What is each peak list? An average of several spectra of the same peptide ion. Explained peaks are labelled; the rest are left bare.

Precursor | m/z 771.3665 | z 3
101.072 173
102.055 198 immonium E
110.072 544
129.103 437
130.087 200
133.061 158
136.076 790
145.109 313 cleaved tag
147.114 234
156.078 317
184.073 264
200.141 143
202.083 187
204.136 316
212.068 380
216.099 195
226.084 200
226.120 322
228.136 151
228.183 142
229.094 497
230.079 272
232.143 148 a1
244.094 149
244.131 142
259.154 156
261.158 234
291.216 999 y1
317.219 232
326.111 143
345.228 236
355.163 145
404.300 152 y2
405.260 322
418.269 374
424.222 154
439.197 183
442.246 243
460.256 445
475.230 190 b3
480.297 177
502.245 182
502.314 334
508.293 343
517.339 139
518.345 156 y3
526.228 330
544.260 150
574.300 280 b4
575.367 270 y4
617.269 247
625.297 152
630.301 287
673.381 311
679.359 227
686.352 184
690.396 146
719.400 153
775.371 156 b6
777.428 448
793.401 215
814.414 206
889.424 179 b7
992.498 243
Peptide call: [iTRAQ4plex]-DTNVSNNMNEC[Carbamidomethyl]ISNGNIK[iTRAQ4plex]
Confidence: high, 90%
Modified residues: an iTRAQ 4-plex tag on the N-terminus, carbamidomethylation on C11 and an iTRAQ 4-plex tag on K18
Elemental formula: C86[13C]6H154N28[15N]2O35S2
Calculated mass: 2311.0776 Da
Intensity explained: 18%

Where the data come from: Sample species: Plasmodium falciparum. For these spectra the fragmentation method was HCD.